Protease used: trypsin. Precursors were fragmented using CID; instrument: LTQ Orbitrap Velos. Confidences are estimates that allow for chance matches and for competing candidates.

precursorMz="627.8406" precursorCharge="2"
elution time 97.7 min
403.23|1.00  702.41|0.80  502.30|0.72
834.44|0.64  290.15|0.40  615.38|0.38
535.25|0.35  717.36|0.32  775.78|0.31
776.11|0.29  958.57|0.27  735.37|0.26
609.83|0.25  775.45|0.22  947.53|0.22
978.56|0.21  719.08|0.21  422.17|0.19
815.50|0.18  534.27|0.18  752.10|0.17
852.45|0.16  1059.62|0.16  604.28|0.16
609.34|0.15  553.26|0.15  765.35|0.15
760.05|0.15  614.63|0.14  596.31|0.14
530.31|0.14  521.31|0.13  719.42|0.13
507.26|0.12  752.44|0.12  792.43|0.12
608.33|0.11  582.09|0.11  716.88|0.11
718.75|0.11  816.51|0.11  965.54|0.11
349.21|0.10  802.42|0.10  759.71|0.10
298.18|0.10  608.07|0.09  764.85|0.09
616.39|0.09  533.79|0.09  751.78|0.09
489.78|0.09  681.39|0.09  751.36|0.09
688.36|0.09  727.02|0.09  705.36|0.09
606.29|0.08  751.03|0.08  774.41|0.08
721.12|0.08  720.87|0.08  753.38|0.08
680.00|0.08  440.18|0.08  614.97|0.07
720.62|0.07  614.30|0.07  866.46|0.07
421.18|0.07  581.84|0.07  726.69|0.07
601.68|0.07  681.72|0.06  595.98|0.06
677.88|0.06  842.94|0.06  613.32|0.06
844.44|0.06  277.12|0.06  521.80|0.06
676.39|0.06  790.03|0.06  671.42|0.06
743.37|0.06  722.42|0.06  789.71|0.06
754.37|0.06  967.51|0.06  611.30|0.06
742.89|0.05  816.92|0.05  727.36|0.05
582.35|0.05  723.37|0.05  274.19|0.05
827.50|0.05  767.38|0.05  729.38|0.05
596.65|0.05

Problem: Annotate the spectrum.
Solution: y2 +DR = 290.15, y3 +L = 403.23, y4 +V = 502.30, y5 +L = 615.38, y6 +S = 702.41, y7 +L = 815.50, y8 +Y = 978.56, y8^2 = 489.78, b2 +EF = 277.12, b3 +Y = 440.18, b4 +L = 553.26, b6 +SL = 753.38, b7 +V = 852.45, b8 +L = 965.54, b3-18 = 422.17, b4-18 = 535.25, b6-18 = 735.37, b7-18 = 834.44, b8-18 = 947.53

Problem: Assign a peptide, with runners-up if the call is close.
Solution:
1) EFYLSLVLDR - confident, 99%